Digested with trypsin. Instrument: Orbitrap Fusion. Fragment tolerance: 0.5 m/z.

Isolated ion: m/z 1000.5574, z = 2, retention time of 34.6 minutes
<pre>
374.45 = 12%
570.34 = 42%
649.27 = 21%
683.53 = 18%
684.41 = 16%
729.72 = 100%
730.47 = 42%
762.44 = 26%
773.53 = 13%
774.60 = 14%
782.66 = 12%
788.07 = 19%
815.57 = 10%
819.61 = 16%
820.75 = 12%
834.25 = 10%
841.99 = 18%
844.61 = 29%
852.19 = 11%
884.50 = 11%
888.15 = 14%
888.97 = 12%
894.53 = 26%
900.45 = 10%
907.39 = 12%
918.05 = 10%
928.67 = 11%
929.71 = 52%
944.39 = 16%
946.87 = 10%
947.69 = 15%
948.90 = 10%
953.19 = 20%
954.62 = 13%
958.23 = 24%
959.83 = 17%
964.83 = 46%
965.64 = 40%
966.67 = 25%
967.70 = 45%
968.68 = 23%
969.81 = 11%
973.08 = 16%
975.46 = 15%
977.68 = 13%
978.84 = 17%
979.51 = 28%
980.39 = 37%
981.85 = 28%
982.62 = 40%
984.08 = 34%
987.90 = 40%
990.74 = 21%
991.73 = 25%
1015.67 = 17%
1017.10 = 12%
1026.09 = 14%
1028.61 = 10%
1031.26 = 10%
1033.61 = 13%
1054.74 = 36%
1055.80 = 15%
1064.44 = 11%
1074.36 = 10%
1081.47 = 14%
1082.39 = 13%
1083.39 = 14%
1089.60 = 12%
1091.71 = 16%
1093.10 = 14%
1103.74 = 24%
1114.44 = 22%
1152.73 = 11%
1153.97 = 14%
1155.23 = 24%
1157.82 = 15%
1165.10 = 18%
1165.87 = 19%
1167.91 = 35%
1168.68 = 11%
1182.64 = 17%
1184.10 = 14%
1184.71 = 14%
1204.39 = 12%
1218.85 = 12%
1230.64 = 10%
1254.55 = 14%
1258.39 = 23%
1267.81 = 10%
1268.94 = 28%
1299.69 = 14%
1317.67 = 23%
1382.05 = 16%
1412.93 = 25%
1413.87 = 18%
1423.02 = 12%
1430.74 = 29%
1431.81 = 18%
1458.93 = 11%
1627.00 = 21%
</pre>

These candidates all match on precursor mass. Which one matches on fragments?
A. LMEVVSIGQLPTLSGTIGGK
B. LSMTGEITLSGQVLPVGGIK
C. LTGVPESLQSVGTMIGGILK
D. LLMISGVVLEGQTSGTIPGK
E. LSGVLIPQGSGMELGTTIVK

Final answer: B, LSMTGEITLSGQVLPVGGIK. Matches among the b and y ions: 6 for A, 17 for B, 4 for C, 4 for D and 3 for E.

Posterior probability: 0.99
Ions assigned: 967.70 -> y10 | 570.34 -> y6 | 1054.74 -> y11 | 1167.91 -> y12 | 1430.74 -> b14 | 1268.94 -> y13 | 1412.93 -> b14-H2O | 991.73 -> precursor-H2O^2 | 1317.67 -> b13 | 968.68 -> y10 M+1 | 1627.00 -> b16 | 1431.81 -> b14 M+1 | 683.53 -> y7 | 1015.67 -> b10-H2O | 1382.05 -> y14 | 944.39 -> y19^2 | 1055.80 -> y11 M+1 | 1299.69 -> b13-H2O | 1033.61 -> b10 | 1218.85 -> b12 | 782.66 -> y8 | 374.45 -> y4 | 928.67 -> b9-H2O | 815.57 -> b8-H2O